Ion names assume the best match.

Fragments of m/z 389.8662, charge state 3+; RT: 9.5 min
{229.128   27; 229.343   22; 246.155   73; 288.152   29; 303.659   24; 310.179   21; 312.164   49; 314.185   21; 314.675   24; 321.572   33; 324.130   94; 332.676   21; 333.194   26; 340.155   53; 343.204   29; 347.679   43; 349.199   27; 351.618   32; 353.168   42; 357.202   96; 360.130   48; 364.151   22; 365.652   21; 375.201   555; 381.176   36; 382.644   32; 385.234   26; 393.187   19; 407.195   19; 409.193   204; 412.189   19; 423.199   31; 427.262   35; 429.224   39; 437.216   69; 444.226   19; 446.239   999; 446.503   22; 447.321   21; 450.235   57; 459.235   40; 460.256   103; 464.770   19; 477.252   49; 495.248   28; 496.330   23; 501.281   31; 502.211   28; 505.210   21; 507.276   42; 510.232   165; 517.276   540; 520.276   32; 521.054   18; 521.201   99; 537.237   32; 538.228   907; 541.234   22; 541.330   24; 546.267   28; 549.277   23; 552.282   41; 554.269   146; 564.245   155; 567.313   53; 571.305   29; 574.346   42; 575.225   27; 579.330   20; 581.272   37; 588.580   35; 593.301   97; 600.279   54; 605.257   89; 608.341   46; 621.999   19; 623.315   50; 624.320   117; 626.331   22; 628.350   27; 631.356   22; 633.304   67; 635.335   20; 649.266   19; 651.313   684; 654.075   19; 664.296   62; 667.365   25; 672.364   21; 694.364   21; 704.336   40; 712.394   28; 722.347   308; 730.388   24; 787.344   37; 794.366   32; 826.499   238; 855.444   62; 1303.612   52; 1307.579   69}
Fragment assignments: y2 +AR (246.155), y3 +E (375.201), y4 +A (446.239), y5 +A (517.276), b5 (538.228), b6 +I (651.313), b7 +A (722.347), y2-NH3 (229.128), b5-NH3 (521.201), b6-H2O (633.304), b7-H2O (704.336), b7-NH3^2+ (353.168), a5 (510.232), a6 (623.315), int. HGQ[+0.9840] (324.130), int. VHGQ[+0.9840] (423.199), int. HGQ[+0.9840]I (437.216)
Leading candidate: DVHGQ[+0.9840]IAAEAR (prob. 98%)
Mods: deamidation on Q5 | Formula: C48H78N16O18 | Precursor error: +7.5 ppm | Share of listed intensity explained: 57% | Bond coverage: 5 of 10 | Neutral mass: 1166.577 Da | Residues the ladder does not order: D1-Q5, A10-R11

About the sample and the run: Sampled organism(s): Phytophthora nicotianae. Flagella and cell bodies separated, membrane proteins enriched (Mem-PER kit), SDS-PAGE gel bands trypsin-digested, C18 desalted; nanoElute C18 Aurora column, timsTOF Pro, positive DDA-PASEF, PEAKS label-free quantification. Protease: trypsin. Measured on timsTOF Pro.